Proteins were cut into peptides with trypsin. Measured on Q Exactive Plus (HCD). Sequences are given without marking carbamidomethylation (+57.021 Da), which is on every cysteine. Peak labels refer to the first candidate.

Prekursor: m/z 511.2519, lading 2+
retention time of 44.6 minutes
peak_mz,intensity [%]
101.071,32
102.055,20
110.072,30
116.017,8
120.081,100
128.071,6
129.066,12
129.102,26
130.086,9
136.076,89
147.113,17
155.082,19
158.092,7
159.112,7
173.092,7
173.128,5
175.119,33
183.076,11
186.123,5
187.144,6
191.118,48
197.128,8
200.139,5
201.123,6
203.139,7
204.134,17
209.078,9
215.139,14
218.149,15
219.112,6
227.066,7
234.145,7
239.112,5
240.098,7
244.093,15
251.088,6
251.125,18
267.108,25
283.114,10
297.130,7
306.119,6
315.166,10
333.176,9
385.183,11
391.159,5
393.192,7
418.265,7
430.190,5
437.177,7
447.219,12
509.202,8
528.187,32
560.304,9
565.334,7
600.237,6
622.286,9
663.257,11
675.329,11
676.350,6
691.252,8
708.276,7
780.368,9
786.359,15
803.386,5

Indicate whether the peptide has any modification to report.
None to report.

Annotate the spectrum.
ion	m/z
F immonium	120.081
a_2	191.118
Q immonium	101.071
y_1-H2O	129.102
E immonium	102.055
y_1	147.113
y_2	204.134
y_7-NH3	786.359
y_4	447.219
y_6	675.329
y_3-H2O	315.166
y_1-NH3	130.086
y_3	333.176
y_5	560.304
y_7-H2O^2	393.192
b_2	219.112
y_7	803.386
y_4-NH3	430.190
int. FQD	391.159
y_2-H2O	186.123

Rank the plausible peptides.
AFQDLNEGK
Match confidence: 0.99

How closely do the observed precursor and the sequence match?
Expected m/z 511.2511; deviation +1.6 ppm.